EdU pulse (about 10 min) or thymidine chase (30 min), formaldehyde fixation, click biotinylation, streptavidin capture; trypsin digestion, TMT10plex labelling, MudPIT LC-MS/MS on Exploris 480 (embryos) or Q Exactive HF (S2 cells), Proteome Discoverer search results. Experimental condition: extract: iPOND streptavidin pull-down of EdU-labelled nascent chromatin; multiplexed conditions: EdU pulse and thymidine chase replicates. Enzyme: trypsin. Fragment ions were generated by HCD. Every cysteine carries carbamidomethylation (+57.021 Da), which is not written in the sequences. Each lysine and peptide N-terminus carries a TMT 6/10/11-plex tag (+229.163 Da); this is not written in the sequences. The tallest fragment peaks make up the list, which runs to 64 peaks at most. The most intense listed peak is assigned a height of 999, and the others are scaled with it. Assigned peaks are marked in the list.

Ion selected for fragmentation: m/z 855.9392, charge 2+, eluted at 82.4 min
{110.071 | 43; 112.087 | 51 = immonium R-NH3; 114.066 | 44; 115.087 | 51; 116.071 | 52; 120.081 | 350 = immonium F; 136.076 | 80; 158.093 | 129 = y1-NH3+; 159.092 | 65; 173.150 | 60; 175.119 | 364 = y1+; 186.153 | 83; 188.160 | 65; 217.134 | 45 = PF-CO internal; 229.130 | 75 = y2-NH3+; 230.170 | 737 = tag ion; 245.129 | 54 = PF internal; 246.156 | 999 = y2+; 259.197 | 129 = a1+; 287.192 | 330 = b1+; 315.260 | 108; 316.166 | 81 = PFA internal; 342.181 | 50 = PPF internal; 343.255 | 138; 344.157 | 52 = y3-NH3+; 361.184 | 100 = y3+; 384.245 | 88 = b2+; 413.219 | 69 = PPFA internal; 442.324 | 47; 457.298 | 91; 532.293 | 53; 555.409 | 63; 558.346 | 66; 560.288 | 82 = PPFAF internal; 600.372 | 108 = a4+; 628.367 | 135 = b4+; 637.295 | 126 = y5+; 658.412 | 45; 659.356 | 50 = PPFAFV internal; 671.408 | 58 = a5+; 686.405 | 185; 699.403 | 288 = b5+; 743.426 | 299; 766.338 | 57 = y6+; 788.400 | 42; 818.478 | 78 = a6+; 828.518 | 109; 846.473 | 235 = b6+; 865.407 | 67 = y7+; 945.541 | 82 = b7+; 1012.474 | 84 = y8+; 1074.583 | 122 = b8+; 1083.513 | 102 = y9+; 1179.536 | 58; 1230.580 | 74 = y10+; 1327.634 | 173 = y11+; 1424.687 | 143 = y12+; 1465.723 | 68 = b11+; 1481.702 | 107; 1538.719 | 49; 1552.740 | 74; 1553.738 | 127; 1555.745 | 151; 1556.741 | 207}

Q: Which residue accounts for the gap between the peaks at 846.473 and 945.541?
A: The observed gap, 99.068, agrees with the residue mass of valine (V), 99.068.

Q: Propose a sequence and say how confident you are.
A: GPPFAFVEFEDAR 99%

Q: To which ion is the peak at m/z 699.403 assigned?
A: m/z 699.403 is labelled b5+, which refers to the first 5 residues (GPPFA), charge 1+.

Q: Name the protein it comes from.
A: LD40489p (SF2, Q9V3W7), residues 43 to 55.

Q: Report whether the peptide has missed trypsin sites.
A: None present.